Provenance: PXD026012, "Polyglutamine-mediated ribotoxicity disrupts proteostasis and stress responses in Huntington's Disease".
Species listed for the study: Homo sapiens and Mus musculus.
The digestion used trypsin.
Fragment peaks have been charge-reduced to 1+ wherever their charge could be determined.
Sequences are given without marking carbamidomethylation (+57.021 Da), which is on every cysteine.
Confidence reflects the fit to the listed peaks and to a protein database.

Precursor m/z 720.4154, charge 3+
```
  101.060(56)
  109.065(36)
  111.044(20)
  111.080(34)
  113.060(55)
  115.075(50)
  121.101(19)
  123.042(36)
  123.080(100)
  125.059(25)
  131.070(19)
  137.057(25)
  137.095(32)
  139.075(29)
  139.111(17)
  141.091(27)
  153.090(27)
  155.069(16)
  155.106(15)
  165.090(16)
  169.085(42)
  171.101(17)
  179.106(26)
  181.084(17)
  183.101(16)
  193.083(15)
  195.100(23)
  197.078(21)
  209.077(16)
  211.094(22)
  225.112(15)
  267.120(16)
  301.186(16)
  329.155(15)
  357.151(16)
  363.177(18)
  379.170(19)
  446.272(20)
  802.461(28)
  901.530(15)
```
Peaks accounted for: {"802.461": "y7", "901.530": "y8"}
Proposed peptides: {"LSSFIGAIAIGDLVKSTLGPK(+72.02)": "35%", "something else": "65%"}
Precursor neutral mass: 2158.224 Da